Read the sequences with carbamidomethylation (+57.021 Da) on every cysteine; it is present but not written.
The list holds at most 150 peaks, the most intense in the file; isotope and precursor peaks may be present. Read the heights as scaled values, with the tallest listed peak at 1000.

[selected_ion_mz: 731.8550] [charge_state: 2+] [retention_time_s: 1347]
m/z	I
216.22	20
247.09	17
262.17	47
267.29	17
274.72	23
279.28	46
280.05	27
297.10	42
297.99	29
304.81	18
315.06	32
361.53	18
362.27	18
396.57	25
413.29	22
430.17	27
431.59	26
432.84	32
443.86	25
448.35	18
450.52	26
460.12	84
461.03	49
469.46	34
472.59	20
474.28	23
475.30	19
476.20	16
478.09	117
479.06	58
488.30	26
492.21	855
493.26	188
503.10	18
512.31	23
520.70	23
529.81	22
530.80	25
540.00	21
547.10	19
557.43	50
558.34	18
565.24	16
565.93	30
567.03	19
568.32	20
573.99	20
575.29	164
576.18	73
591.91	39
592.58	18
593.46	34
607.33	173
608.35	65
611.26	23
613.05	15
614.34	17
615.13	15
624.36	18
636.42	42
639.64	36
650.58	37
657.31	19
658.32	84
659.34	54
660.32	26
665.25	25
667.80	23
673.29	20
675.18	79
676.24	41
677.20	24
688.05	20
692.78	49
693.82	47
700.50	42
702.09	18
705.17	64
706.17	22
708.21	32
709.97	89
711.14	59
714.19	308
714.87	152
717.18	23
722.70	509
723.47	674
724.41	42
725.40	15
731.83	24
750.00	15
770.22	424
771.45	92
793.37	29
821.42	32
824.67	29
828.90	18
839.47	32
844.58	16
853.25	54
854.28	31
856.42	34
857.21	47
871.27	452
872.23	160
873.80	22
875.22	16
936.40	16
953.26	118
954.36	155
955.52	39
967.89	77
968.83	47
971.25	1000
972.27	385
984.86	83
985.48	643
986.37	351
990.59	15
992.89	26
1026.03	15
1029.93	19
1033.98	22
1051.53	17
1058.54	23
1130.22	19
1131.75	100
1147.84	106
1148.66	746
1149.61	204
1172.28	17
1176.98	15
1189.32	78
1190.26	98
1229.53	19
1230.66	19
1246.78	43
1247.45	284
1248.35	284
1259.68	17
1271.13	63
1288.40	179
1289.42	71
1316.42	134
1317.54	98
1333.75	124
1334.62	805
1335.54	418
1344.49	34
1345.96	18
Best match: KSVYNTYDSMVR (high)
Modified residues: none
Matched intensity: 65%
Bond coverage: 11 of 11
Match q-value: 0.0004
Neutral mass: 1461.695 Da
Order taken from the database: none
Assignments: 492.21 y4 | 607.33 y5 | 770.22 y6 | 871.27 y7 | 985.48 y8 | 1148.66 y9 | 1247.45 y10 | 1334.62 y11 | 315.06 b3 | 478.09 b4 | 856.42 b7 | 971.25 b8 | 1058.54 b9 | 1189.32 b10 | 1288.40 b11 | 853.25 y7-18 | 1316.42 y11-18 | 297.10 b3-18 | 460.12 b4-18 | 575.29 b5-17 | 675.18 b6-18 | 953.26 b8-18 | 954.36 b8-17 | 722.70 prec-18^2 | 493.26 y4 isotope | 576.18 b5-17 isotope | 608.35 y5 isotope | 872.23 y7 isotope | 955.52 b8-17 isotope | 972.27 b8 isotope | 986.37 y8 isotope | 1149.61 y9 isotope | 1289.42 b11 isotope | 1317.54 y11-18 isotope | 1335.54 y11 isotope

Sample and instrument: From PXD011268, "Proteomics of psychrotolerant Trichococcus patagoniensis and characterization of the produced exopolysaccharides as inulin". The origin of the sample is Trichococcus patagoniensis. Experimental condition: strain: DSM 18806T; material: cells; treatment: growth at 30 °C; extract: French press lysate, in-gel tryptic digest; fraction: gel slice a. Peptides were produced with trypsin as the protease. Recorded with CID fragmentation (instrument: LTQ Orbitrap). Expect fragment mass errors of up to 0.5 m/z.